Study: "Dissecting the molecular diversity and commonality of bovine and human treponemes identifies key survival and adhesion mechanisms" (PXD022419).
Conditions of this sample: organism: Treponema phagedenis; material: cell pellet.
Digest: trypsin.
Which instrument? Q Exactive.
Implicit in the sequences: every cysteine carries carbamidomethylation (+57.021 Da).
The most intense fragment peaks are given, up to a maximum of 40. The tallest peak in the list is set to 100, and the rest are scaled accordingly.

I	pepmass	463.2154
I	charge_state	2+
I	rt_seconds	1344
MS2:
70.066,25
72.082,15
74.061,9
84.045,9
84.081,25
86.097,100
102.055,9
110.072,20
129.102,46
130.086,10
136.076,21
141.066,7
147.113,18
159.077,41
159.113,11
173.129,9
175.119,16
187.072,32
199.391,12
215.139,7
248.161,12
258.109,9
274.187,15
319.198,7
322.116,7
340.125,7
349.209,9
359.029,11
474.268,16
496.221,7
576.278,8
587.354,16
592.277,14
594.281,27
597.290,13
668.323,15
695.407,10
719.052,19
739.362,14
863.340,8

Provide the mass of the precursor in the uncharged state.
Multiplying (m/z − 1.00728) by 2 gives a neutral mass of 924.416 Da.

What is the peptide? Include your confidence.
DAAADYATK
Estimated probability: 0.99

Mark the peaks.
immonium T = 74.06, immonium K-NH3 = 84.08, y1-H2O = 129.10, y1-NH3 = 130.09, immonium Y = 136.08, y1 = 147.11, a2 = 159.08, b2 = 187.07, y2 = 248.16, b3 = 258.11, y3 = 319.20, y5 = 597.29, y6 = 668.32, y7 = 739.36

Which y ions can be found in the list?
y1, y2, y3, y5, y6 and y7.

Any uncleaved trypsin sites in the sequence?
Count: 0.

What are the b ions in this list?
b2 and b3.